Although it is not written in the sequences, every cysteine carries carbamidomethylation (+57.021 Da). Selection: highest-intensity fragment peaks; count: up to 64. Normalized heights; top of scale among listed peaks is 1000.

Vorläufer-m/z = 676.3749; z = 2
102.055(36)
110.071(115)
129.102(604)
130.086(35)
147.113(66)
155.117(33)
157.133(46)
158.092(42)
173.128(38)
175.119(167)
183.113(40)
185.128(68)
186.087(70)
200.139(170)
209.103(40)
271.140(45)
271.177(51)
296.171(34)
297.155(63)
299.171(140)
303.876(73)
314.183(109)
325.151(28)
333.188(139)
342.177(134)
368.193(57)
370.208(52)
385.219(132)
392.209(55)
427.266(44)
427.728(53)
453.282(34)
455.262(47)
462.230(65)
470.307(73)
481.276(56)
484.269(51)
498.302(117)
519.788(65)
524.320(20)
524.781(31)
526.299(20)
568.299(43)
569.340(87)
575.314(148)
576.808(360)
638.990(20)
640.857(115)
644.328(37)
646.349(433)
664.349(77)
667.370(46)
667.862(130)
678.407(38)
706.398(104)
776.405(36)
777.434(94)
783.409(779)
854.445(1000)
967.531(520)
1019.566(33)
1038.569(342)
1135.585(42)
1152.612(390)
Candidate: AKNALAHALQ(deam)SAR - 99%
Mods: deamidation on Q10
Formula: C57H98N20O18
Calculated mass: 1350.7368 Da
Precursor mass error: -1.1 ppm
Cleavages seen: 11 of 12
Neutral mass: 1350.735 Da
What each peak is: imm. H (110.071), int. AL-CO (157.133), y(1)-NH3 (158.092), y(1) (175.119), b(2)-NH3 (183.113), int. AL (185.128), int. NA (186.087), b(2) (200.139), int. AH (209.103), b(3)-H2O (296.171), b(3)-NH3 (297.155), int. NAL (299.171), b(3) (314.183), y(3) (333.188), b(4)-NH3 (368.193), int. NALA (370.208), b(4) (385.219), y(7)++ (392.209), int. KNAL (427.266), y(8)++ (427.728), y(4) (462.230), a(5) (470.307), b(5)-NH3 (481.276), y(9)++ (484.269), b(5) (498.302), y(10)++ (519.788), y(11)-NH3++ (568.299), b(6) (569.340), y(5) (575.314), y(11)++ (576.808), y(12)++ (640.857), y(6) (646.349), prec-H2O++ (667.370), prec-NH3++ (667.862), a(7) (678.407), b(7) (706.398), b(8) (777.434), y(7) (783.409), y(8) (854.445), y(9) (967.531), b(10) (1019.566), y(10) (1038.569), y(11)-NH3 (1135.585), y(11) (1152.612)

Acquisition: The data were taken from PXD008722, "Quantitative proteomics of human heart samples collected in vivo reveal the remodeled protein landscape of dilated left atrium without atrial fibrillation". The sample derives from Homo sapiens. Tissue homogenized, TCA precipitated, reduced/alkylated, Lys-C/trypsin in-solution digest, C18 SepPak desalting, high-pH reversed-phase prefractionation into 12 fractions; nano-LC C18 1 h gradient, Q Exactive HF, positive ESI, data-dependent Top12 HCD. Recorded for this sample: material: right atrium biopsy; clinical group: mitral valve regurgitation; fraction: 9. enzyme=trypsin. Frag. method: HCD.